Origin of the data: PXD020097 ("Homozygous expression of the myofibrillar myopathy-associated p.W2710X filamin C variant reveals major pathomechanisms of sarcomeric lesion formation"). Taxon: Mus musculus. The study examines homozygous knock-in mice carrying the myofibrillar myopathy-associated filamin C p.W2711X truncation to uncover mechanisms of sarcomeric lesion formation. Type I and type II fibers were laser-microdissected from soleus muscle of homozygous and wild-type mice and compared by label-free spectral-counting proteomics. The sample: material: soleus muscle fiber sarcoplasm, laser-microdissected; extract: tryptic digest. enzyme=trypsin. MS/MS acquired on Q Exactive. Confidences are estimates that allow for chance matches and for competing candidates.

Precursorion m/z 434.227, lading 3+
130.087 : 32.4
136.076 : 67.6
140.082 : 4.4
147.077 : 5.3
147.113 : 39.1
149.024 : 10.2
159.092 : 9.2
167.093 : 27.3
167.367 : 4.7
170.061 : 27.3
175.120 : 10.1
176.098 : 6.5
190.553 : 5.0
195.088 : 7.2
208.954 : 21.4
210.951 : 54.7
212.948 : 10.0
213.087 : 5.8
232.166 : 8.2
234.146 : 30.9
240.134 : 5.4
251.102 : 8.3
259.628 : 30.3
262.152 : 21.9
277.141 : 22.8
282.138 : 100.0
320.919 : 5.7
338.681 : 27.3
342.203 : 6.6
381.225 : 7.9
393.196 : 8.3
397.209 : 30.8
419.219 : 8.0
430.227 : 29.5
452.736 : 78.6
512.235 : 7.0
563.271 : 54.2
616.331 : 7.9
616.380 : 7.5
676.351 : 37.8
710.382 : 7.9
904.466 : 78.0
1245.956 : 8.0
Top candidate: (cam)-HRPDLIDYSK (prob. 0.70); alternatively H(cam)RPDLIDYSK (prob. 0.15); alternatively anything else (prob. 0.15)
Measured neutral mass: 1299.659 Da
Annotated peaks for the first candidate: 282.138 (b4 2+), 452.736 (b7 2+), 904.466 (b7), 136.076 (immonium Y), 563.271 (b4), 147.113 (y1), 676.351 (b5), 130.087 (y1-NH3), 234.146 (y2), 397.209 (y3), 167.093 (a1), 338.681 (b5 2+), 251.102 (int YS), 195.088 (b1), 512.235 (y4), 342.203 (int DLI), 176.098 (b2 2+), 213.087 (int PD)